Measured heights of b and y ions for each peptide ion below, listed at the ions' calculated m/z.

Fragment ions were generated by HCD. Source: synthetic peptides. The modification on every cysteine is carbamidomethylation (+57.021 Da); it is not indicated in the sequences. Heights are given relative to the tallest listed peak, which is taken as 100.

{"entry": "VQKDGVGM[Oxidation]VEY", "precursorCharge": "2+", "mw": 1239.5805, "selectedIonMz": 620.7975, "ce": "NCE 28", "mz_values": [182.081, 228.134, 311.124, 342.687, 356.229, 410.192, 416.205, 465.739, 471.256, 528.278, 530.261, 557.228, 571.263, 614.249, 627.346, 684.367, 713.317, 770.339, 831.403, 885.366, 930.471, 1013.461, 1059.514, 1141.519], "intensity_values": [52.6, 95.1, 23.8, 0.9, 4.9, 14.5, 57.4, 41.2, 15.8, 10.1, 56.7, 5.3, 23.7, 9.9, 33.0, 9.5, 3.0, 5.7, 53.6, 7.7, 47.6, 100.0, 21.9, 12.2], "label": ["y1", "b2", "y2", "b7^2", "b3", "y3", "b8^2", "b9^2", "b4", "b5", "b10^2", "y4", "y10^2", "y5", "b6", "b7", "y6", "y7", "b8", "y8", "b9", "y9", "b10", "y10"]}

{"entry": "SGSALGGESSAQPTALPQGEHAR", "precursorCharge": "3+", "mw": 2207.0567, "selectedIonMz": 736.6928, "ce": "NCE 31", "mz_values": [145.061, 175.119, 232.093, 246.156, 303.130, 383.215, 397.699, 416.214, 454.241, 473.235, 489.759, 512.258, 530.257, 540.283, 569.279, 588.810, 652.839, 659.299, 697.338, 731.873, 746.332, 775.390, 794.390, 833.364, 896.932, 904.401, 907.474, 953.474, 978.512, 1032.459, 1079.559, 1176.612, 1301.597, 1304.671], "intensity_values": [4.5, 3.8, 12.6, 2.7, 19.4, 9.1, 26.0, 12.3, 3.8, 1.7, 0.9, 3.1, 0.8, 0.7, 8.2, 14.5, 1.5, 3.3, 5.4, 1.4, 1.6, 2.8, 100.0, 1.4, 12.6, 2.4, 13.1, 4.0, 8.8, 7.3, 5.1, 53.0, 1.4, 4.5], "label": ["b2", "y1", "b3", "y2", "b4", "y3", "y7^2", "b5", "y8^2", "b6", "y9^2", "y4", "b7", "y10^2", "y5", "y11^2", "y12^2", "b8", "y6", "y14^2", "b9", "y15^2", "y7", "b10", "y18^2", "b11", "y8", "y19^2", "y9", "b12", "y10", "y11", "b15", "y12"]}

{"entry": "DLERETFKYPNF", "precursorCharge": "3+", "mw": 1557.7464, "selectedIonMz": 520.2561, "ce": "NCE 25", "mz_values": [166.086, 229.118, 257.635, 280.129, 322.156, 358.161, 372.680, 377.182, 408.208, 446.214, 458.732, 510.261, 540.245, 591.793, 601.304, 640.320, 643.305, 665.825, 668.340, 697.341, 722.367, 744.352, 815.409, 891.421, 1019.516, 1182.579], "intensity_values": [81.2, 25.6, 1.0, 4.4, 3.2, 1.4, 5.4, 10.6, 1.5, 0.7, 1.2, 3.3, 4.4, 46.1, 6.8, 18.3, 10.9, 91.0, 7.9, 100.0, 2.1, 10.3, 7.0, 11.1, 7.2, 2.7], "label": ["y1", "b2", "b4^2", "y2", "b5^2", "b3", "b6^2", "y3", "y6^2", "b7^2", "y7^2", "b8^2", "y4", "b9^2", "y9^2", "b10^2", "b5", "y10^2", "y5", "b11^2", "y11^2", "b6", "y6", "b7", "b8", "b9"]}

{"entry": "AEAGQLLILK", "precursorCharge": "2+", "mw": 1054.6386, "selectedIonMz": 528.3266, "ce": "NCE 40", "mz_values": [147.113, 201.087, 260.197, 272.124, 373.281, 486.365, 599.449, 727.508, 784.529, 855.566], "intensity_values": [63.3, 100.0, 46.1, 6.5, 26.4, 19.9, 16.5, 4.4, 19.4, 25.7], "label": ["y1", "b2", "y2", "b3", "y3", "y4", "y5", "y6", "y7", "y8"]}

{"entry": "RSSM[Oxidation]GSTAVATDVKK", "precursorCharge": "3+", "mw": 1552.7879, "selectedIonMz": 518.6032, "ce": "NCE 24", "mz_values": [147.113, 239.608, 268.118, 275.208, 295.679, 311.634, 331.172, 331.198, 362.158, 374.276, 380.732, 397.677, 416.250, 447.211, 466.774, 478.208, 482.729, 489.303, 510.290, 533.253, 535.229, 538.801, 590.351, 590.767, 622.261, 640.301, 661.388, 704.348, 723.309, 760.456, 794.346, 831.493, 893.415, 932.541, 964.452, 1019.573, 1180.526, 1279.595], "intensity_values": [7.1, 3.6, 2.6, 4.0, 3.6, 7.8, 0.6, 15.7, 5.9, 8.5, 25.9, 32.3, 16.7, 25.8, 10.8, 3.7, 12.6, 9.2, 1.1, 2.6, 11.2, 0.9, 43.0, 4.2, 15.3, 1.2, 100.0, 0.5, 27.8, 53.4, 62.5, 21.9, 11.0, 10.8, 2.1, 0.5, 1.1, 2.2], "label": ["y1", "b4^2", "b5^2", "y2", "y5^2", "b6^2", "b3", "y6^2", "b7^2", "y3", "y7^2", "b8^2", "y8^2", "b9^2", "y9^2", "b4", "b10^2", "y4", "y10^2", "b11^2", "b5", "y11^2", "y5", "b12^2", "b6", "b13^2", "y6", "b14^2", "b7", "y7", "b8", "y8", "b9", "y9", "b10", "y10", "b12", "b13"]}

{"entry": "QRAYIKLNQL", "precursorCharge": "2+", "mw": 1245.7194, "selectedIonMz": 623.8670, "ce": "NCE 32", "mz_values": [132.102, 260.160, 285.167, 374.203, 380.727, 437.269, 487.287, 494.290, 519.267, 558.320, 632.352, 728.466, 760.446, 873.531, 962.567, 987.573], "intensity_values": [8.6, 14.1, 10.3, 12.7, 3.8, 20.7, 2.2, 20.9, 20.0, 21.3, 100.0, 2.5, 74.1, 45.3, 3.7, 25.9], "label": ["y1", "y2", "b2", "y3", "b6^2", "b7^2", "y4", "b8^2", "b4", "b9^2", "b5", "y6", "b6", "b7", "y8", "b8"]}

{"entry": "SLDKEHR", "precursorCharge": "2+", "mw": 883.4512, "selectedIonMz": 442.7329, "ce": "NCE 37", "mz_values": [175.119, 285.161, 312.178, 342.675, 441.220, 569.315, 684.342], "intensity_values": [100.0, 17.0, 38.5, 14.5, 22.0, 39.0, 54.0], "label": ["y1", "y4^2", "y2", "y5^2", "y3", "y4", "y5"]}

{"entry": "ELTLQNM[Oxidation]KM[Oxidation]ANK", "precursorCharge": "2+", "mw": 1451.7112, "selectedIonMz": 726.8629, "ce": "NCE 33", "mz_values": [147.113, 243.134, 261.156, 332.193, 344.182, 457.266, 479.228, 498.734, 555.276, 585.324, 605.800, 607.323, 662.342, 754.359, 868.402, 996.460, 1109.544, 1210.592], "intensity_values": [41.4, 100.0, 41.6, 40.3, 100.0, 13.2, 31.8, 8.6, 49.6, 8.5, 90.1, 19.7, 13.2, 18.9, 71.2, 43.7, 24.2, 66.9], "label": ["y1", "b2", "y2", "y3", "b3", "b4", "y4", "y8^2", "y9^2", "b5", "y10^2", "y5", "y11^2", "y6", "y7", "y8", "y9", "y10"]}

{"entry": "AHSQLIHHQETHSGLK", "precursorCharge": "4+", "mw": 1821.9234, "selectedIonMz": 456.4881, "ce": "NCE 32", "mz_values": [147.113, 181.108, 202.629, 209.103, 260.197, 271.158, 296.135, 317.218, 321.682, 346.177, 391.863, 394.214, 404.250, 424.194, 450.233, 462.744, 467.253, 473.901, 502.911, 518.762, 521.919, 526.773, 537.278, 538.950, 541.309, 559.613, 584.636, 587.292, 591.294, 641.818, 642.357, 643.834, 650.362, 700.376, 771.400, 787.421, 899.458, 1036.517], "intensity_values": [30.4, 35.8, 1.0, 100.0, 5.4, 13.7, 6.6, 11.4, 19.9, 12.0, 10.5, 1.8, 42.5, 15.2, 6.8, 1.7, 1.9, 4.5, 5.3, 48.5, 11.1, 4.9, 27.3, 14.4, 15.9, 2.3, 2.8, 41.9, 12.7, 6.8, 9.4, 15.4, 11.4, 31.5, 14.1, 7.6, 16.5, 13.1], "label": ["y1", "y5^3", "y4^2", "b2", "y2", "y5^2", "b3", "y3", "y6^2", "y9^3", "y10^3", "b7^2", "y4", "b4", "y8^2", "b8^2", "y12^3", "b12^3", "b13^3", "y9^2", "b14^3", "b9^2", "b5", "y14^3", "y5", "b15^3", "y15^3", "y10^2", "b10^2", "b11^2", "y6", "y11^2", "b6", "y12^2", "y7", "b7", "y8", "y9"]}

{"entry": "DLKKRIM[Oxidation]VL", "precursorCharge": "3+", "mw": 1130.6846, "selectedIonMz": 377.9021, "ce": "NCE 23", "mz_values": [132.102, 229.118, 231.170, 321.208, 377.750, 451.268, 452.294, 485.308, 500.802, 508.836], "intensity_values": [30.8, 1.9, 2.8, 1.2, 4.3, 31.2, 14.6, 1.9, 100.0, 3.0], "label": ["y1", "b2", "y2", "b5^2", "b6^2", "b7^2", "y7^2", "b4", "b8^2", "y8^2"]}